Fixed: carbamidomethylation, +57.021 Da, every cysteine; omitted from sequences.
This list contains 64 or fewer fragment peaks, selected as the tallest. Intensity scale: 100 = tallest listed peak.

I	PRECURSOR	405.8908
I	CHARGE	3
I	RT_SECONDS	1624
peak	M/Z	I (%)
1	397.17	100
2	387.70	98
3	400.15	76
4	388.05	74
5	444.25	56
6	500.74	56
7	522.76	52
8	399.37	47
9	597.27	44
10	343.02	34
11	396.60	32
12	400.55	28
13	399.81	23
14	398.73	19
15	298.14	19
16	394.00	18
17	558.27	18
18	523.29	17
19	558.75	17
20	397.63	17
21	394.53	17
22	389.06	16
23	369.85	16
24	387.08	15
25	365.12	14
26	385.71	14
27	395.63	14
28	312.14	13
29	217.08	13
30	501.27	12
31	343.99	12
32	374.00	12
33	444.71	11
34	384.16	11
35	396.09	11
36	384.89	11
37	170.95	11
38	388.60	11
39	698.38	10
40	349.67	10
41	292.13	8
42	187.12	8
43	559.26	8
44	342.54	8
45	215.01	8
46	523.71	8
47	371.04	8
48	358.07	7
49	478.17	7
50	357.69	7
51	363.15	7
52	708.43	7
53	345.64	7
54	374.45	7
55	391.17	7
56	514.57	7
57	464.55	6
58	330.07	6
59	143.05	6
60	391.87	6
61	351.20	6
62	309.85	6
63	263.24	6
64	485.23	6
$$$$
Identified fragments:
387.70	y7++
444.25	y8++
500.74	y9++
217.08	b2
330.07	b3
558.27	b5
394.00	b7++
312.14	b3-H2O
384.89	b7-H2O++
400.15	precursor-H2O+++
Rank 1: ESIIDVEGVVR (prob. 0.90)
PTMs: none | Precursor error: -0.1 ppm | Intensity explained: 29% | Neutral mass: 1214.651 Da

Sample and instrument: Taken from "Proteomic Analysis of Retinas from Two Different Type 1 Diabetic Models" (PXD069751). Species of origin: Mus musculus. Recorded for this sample: material: retina. The digest was prepared with trypsin. Fragmentation was carried out by CID, with Orbitrap Eclipse as the instrument. The fragment scans are low resolution (about ±0.5 m/z).